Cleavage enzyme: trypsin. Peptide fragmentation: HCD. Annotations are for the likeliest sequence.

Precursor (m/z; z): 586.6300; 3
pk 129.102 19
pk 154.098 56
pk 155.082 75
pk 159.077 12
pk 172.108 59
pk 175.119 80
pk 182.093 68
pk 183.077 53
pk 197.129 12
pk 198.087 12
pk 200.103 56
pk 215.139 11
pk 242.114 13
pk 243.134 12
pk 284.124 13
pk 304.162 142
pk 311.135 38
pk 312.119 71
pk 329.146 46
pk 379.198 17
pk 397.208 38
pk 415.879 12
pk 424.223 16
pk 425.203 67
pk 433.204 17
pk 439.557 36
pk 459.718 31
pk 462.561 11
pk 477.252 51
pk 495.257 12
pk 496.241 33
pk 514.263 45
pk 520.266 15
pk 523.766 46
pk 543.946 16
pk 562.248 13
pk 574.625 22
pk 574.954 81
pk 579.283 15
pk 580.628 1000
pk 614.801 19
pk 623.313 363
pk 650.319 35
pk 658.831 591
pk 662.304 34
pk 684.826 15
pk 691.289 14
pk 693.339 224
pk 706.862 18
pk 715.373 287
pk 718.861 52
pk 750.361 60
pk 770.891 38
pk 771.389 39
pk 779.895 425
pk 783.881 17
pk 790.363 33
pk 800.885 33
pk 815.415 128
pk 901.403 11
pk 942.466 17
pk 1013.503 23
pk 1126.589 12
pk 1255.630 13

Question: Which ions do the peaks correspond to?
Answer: 175.12 y1, 304.16 y2, 433.20 y3, 562.25 y4, 691.29 y5, 459.72 y7^2, 523.77 y8^2, 623.31 y10^2, 658.83 y11^2, 715.37 y12^2, 477.25 y12^3, 779.90 y13^2, 520.27 y13^3, 815.42 y14^2, 543.95 y14^3, 200.10 b2, 329.15 b3, 901.40 y7-NH3, 579.28 y9-NH3^2, 614.80 y10-NH3^2, 650.32 y11-NH3^2, 706.86 y12-NH3^2, 770.89 y13-H2O^2, 771.39 y13-NH3^2, 182.09 b2-H2O, 183.08 b2-NH3, 311.14 b3-H2O, 312.12 b3-NH3, 424.22 b4-H2O, 425.20 b4-NH3, 495.26 b5-H2O, 496.24 b5-NH3, 718.86 b13-H2O^2, 783.88 b14-NH3^2, 172.11 a2, 580.63 precursor-H2O^3, 215.14 int. EL-CO, 243.13 int. EL

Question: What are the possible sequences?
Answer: QAELAAQKAREEEER, 99%